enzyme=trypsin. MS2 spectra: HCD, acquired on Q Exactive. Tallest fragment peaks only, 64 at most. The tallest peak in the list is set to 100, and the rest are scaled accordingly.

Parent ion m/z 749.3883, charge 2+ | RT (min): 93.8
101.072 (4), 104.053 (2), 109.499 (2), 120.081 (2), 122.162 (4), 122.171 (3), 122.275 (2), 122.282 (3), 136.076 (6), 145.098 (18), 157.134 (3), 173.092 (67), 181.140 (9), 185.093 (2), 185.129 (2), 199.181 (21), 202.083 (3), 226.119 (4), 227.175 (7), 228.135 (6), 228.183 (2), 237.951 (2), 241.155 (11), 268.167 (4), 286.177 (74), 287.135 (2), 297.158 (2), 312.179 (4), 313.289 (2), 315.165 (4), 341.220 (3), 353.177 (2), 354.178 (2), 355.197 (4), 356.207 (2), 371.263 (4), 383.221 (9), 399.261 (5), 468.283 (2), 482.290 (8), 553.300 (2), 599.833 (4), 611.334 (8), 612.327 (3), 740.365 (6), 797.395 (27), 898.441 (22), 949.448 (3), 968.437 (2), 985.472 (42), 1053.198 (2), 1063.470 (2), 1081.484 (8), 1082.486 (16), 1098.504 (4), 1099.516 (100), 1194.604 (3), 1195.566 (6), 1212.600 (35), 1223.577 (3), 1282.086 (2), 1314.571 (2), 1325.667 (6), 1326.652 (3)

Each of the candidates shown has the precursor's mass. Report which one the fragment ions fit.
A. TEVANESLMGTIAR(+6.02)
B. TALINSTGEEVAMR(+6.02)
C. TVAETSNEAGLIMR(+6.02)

The peptide is TALINSTGEEVAMR(+6.02) (B).

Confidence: 0.99
Labelled peaks:
Imm-M 104.053
a2 145.098
int. AL-CO 157.134
b2 173.092
y1 181.140
int. AL 185.129
int. LI-CO 199.181
int. NS 202.083
int. LI 227.175
int. IN 228.135
b3-H2O 268.167
b3 286.177
int. INS-H2O 297.158
y2 312.179
int. INS 315.165
int. LIN 341.220
a4 371.263
y3 383.221
b4 399.261
y4 482.290
y5 611.334
y6 740.365
y7 797.395
y8 898.441
y9 985.472
y10-NH3 1082.486
y10 1099.516
y11-NH3 1195.566
y11 1212.600